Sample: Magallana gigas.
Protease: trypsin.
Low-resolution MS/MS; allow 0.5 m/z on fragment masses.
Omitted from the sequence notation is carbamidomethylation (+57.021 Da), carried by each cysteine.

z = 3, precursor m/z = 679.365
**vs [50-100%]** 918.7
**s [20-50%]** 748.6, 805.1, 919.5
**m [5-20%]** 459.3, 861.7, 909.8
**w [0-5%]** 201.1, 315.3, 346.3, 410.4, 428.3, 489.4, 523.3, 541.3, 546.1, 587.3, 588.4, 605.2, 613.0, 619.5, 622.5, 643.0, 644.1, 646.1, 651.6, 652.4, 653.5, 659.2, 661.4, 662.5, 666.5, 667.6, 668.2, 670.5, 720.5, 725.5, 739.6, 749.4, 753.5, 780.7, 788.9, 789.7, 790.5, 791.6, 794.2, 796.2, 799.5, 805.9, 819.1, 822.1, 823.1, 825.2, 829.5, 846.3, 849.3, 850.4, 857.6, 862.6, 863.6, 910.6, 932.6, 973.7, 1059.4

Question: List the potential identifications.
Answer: TVNLIEEFIKDFQLNGR
Certainty: 99%
Close rivals: none

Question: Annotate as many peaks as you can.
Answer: b4 (428.3) | y4 (459.3) | y8++ (489.4) | y5 (587.3) | y5 M+1 (588.4) | y10++ (619.5) | b6 (670.5) | b12++ (725.5) | y12++ (748.6) | b13++ (789.7) | y13++ (805.1) | b14++ (846.3) | y7 (849.3) | y7 M+1 (850.4) | y14++ (861.7) | y15++ (918.7)

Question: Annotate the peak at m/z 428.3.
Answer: At m/z 428.3 the ion is b4, which denotes the first 4 residues (TVNL), charge 1+.

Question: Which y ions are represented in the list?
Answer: y4, y5, y7, y8, y10, y12, y13, y14 and y15.